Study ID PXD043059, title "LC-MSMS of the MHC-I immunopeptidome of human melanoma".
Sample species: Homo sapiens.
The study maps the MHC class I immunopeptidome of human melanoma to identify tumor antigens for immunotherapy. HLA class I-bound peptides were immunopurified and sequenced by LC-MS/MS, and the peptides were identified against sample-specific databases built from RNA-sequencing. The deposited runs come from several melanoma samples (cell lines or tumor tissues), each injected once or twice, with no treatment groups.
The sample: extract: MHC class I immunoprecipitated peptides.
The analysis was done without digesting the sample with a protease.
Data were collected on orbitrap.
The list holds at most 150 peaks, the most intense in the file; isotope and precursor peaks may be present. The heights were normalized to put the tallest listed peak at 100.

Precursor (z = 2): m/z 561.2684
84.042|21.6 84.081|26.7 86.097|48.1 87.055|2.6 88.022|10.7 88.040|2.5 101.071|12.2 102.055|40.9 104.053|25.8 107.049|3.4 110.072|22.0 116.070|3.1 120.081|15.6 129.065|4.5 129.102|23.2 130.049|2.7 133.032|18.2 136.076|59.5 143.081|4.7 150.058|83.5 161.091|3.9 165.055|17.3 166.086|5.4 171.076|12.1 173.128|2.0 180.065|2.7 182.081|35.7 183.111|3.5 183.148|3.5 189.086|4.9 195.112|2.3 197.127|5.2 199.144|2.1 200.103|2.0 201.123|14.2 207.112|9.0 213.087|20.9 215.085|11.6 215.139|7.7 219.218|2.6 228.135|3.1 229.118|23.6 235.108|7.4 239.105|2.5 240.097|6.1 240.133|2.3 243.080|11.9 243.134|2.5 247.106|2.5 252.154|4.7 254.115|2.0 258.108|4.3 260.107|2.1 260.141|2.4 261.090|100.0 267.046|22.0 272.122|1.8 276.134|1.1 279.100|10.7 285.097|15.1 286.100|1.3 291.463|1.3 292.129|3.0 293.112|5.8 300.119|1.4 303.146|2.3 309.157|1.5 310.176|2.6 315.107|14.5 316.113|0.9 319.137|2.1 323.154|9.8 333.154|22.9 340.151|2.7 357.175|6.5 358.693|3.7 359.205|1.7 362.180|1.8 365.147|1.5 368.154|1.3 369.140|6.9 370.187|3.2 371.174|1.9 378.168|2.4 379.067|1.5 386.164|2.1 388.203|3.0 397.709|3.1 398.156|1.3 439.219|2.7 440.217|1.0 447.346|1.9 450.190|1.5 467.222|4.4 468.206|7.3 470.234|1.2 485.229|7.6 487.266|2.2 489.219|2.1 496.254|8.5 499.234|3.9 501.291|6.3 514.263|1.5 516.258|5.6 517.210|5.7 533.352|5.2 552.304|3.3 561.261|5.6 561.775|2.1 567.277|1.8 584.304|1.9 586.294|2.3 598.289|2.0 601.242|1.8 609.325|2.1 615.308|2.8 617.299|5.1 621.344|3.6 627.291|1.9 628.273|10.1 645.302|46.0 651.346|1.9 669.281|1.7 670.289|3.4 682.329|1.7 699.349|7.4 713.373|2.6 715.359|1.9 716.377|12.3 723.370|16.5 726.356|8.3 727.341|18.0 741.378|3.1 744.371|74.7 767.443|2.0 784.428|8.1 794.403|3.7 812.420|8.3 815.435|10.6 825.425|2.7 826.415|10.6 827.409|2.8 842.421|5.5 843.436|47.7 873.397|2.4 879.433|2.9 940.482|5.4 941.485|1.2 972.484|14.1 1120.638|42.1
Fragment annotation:
150.058 → y1
279.100 → y2
378.168 → y3
260.141 → b2
388.203 → b3
516.258 → b4
645.302 → b5
323.154 → b5^2
744.371 → b6
843.436 → b7
972.484 → b8
261.090 → y2-18
370.187 → b3-18
371.174 → b3-17
499.234 → b4-17
627.291 → b5-18
628.273 → b5-17
726.356 → b6-18
727.341 → b6-17
825.425 → b7-18
826.415 → b7-17
716.377 → a6
357.175 → int. QEV
368.154 → int. QQE-18
386.164 → int. QQE
517.210 → int. MQQE
84.081 → imm(K-17)
101.071 → imm(Q)
102.055 → imm(E)
104.053 → imm(M)
Putative IDs:
1. KMQQEVVEM, 99%
Precursor error: -3.0 ppm | Share of listed intensity explained: 42% | Bonds covered: 7 of 8 | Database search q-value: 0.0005 | Source protein: Targeting protein for Xklp2 (TPX2, Q9ULW0) | Residues: 220-228 | Organism: Homo sapiens | Observed mass: 1120.522 Da | Residues whose order the peaks leave open: K1-M2